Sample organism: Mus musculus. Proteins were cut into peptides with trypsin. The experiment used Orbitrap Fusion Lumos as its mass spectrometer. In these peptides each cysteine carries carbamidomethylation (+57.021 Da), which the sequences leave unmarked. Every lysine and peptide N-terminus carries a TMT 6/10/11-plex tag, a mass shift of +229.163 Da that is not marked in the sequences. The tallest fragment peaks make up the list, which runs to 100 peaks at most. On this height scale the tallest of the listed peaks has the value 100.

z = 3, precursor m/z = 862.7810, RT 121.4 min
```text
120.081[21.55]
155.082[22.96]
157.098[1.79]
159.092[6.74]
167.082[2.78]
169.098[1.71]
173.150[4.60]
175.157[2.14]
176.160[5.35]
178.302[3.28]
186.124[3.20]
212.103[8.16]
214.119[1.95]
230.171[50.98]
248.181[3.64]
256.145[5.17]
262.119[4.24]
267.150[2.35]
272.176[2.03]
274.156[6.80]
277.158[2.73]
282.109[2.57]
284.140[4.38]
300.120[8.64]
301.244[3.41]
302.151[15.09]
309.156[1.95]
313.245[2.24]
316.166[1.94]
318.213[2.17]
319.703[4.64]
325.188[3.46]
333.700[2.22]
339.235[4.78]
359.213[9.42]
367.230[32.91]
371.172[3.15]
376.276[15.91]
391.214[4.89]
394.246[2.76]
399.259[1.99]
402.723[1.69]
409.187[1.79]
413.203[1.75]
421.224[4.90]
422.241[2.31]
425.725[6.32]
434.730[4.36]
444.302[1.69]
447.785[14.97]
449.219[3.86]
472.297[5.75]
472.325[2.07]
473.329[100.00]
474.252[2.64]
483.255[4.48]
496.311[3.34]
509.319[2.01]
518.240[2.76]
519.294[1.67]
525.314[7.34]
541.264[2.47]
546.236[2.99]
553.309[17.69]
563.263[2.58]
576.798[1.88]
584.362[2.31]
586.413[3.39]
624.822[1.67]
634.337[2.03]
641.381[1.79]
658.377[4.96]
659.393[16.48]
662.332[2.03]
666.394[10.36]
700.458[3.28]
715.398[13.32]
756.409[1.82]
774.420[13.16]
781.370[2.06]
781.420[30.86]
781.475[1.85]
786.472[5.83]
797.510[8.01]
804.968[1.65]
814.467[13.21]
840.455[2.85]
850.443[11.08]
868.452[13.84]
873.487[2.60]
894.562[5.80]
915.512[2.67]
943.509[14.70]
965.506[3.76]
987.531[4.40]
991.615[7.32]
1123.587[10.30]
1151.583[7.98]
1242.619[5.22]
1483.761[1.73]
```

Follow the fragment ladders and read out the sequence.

For precursor m/z 862.7810 and charge 3+: neutral mass 2585.321 Da.

y ions: C-terminus first, starting mass water plus a proton (19.018):
y1 376.276: +357.258 = K(+229.16)
y2 473.329: +97.053 = P
y(n) 659.393: +186.064 = a gap that may be W, or A + D, or E + G (this step gives no order)
y(n) 774.420: +115.027 = D
y(n) 873.487: +99.067 = V
y(n) 987.531: +114.044 = N
What remains between the final y ion and the whole peptide (MH+)? 1598.80 = an open gap

Take a proton (1.007) as the start and read the b series from the N-terminus:
b1 367.230: +366.223 = H with the terminal +229.16
b2 553.309: +186.079 = W
b3 666.394: +113.085 = L/I
b4 781.420: +115.026 = D
b5 868.452: +87.032 = S
b6 965.506: +97.054 = P
b7 1151.583: +186.077 = W

Between the cleavages of b 1151.583 and y 987.531, by the precursor mass: 448.22 = an open gap

Reading, N- to C-terminus: HWLDSPW{448.22}NVD{186.064}PK (unresolved stretches are given as masses). Any L could be I.

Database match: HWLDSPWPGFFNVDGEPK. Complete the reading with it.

- PGFF: calculated 448.211, observed 448.22
- GE: calculated 186.064, observed 186.064
The whole peptide comes to 2585.311 Da, against 2585.321 measured.

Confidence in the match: near certain, 99%
Marked peaks: y1 (376.276) | y2 (473.329) | y4 (659.393) | y5 (774.420) | y6 (873.487) | y7 (987.531) | b1 (367.230) | b2 (553.309) | b2++ (277.158) | b3 (666.394) | b3++ (333.700) | b4 (781.420) | b4++ (391.214) | b5 (868.452) | b5++ (434.730) | b6 (965.506) | b6++ (483.255) | b7 (1151.583) | b8++ (624.822) | y3-H2O (584.362) | y4-H2O (641.381) | y5-H2O (756.409) | b5-H2O (850.443) | b5-H2O++ (425.725) | b6-H2O++ (474.252) | a1 (339.235) | a2 (525.314) | a5 (840.455) | a7 (1123.587) | int PG (155.082) | int NV-CO (186.124) | int NV (214.119) | int PW-CO (256.145) | int FN (262.119) | int DSP-H2O (282.109) | int PW (284.140) | int DSP (300.120) | int PGF (302.151) | int SPW (371.172) | int FFN (409.187) | int LDSP (413.203) | int PGFF (449.219) | int PGFFN (563.263) | int PGFFNV (662.332) | immonium F (120.081) | immonium W (159.092) | intact tag (230.171)
Probable second peptide in the scan: EIWGVEPSDLQIPPPNLPK/3 at m/z 863.16, with b2 (472.297) | y3 (586.413) | b3 (658.377) | y4 (700.458) | b4 (715.398) | y5 (797.510) | b5 (814.467) | y6 (894.562) | b6 (943.509) | y7 (991.615) | b9 (1242.619) | b11 (1483.761)